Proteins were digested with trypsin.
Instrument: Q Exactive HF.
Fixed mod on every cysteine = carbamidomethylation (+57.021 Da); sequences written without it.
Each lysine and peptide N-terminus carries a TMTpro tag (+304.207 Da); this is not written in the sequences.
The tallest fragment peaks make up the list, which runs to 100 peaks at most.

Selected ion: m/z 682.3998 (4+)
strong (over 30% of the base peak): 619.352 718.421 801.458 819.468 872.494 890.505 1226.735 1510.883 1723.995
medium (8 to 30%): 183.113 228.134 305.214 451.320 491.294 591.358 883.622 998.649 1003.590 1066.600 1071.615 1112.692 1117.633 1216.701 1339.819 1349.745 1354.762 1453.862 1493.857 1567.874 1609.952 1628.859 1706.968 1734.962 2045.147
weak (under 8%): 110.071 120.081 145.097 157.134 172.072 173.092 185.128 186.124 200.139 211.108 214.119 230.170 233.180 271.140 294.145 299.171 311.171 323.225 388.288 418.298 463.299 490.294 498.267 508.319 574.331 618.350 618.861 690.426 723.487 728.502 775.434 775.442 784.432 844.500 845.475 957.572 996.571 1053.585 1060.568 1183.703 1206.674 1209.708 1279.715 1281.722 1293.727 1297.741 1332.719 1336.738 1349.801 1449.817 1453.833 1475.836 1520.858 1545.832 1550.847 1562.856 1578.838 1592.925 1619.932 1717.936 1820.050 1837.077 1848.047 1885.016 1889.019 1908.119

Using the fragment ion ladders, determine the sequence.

For precursor m/z 682.3998 and charge 4+: neutral mass 2725.570 Da.

Start at 19.018 (water plus a proton) and follow the y series from the C-terminus:
y1 451.320: +432.302 = K(+304.21)
y2 883.622: +432.302 = K(+304.21)
y3 998.649: +115.027 = D
y4 1112.692: +114.043 = N
y5 1226.735: +114.043 = N
y6 1339.819: +113.084 = L/I
y7 1453.862: +114.043 = N
y8 1510.883: +57.021 = G
y9 1609.952: +99.069 = V
y10 1723.995: +114.043 = N
y11 1837.077: +113.082 = L/I
y12 1908.119: +71.042 = A
Between the last y ion and the whole peptide (MH+): 818.46 = a stretch that the mass alone does not identify

For the b series, read from the N-terminus and start from a proton (1.007):
b1 491.294: +490.287 = W with the terminal +304.21
b2 619.352: +128.058 = Q
b3 718.421: +99.069 = V
b4 819.468: +101.047 = T
b5 890.505: +71.037 = A
b6 1003.590: +113.085 = L/I
b7 1117.633: +114.043 = N
b8 1216.701: +99.068 = V

WQVTAINVGNINNDKK matches; calculated mass 2725.570 Da. The masses do not tell L from I, so that choice is not read from the ladders.

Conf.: 0.99
Peak annotations:
145.097  internal TA-CO
157.134  internal AI-CO
172.072  internal GN
173.092  internal TA
185.128  internal AI
186.124  internal NV-CO
200.139  internal QV-CO
214.119  internal NV
228.134  internal QV
271.140  internal NVG
299.171  internal AIN
305.214  cleaved tag
451.320  y1
463.299  a1
491.294  b1
591.358  a2
619.352  b2
690.426  a3
718.421  b3
801.458  b4-H2O
819.468  b4
872.494  b5-H2O
883.622  y2
890.505  b5
996.571  y13-NH3²⁺
998.649  y3
1003.590  b6
1112.692  y4
1117.633  b7
1209.708  y5-NH3
1216.701  b8
1226.735  y5
1339.819  y6
1453.862  y7
1493.857  y8-NH3
1510.883  y8
1592.925  y9-NH3
1609.952  y9
1706.968  y10-NH3
1723.995  y10
1820.050  y11-NH3
1837.077  y11
1908.119  y12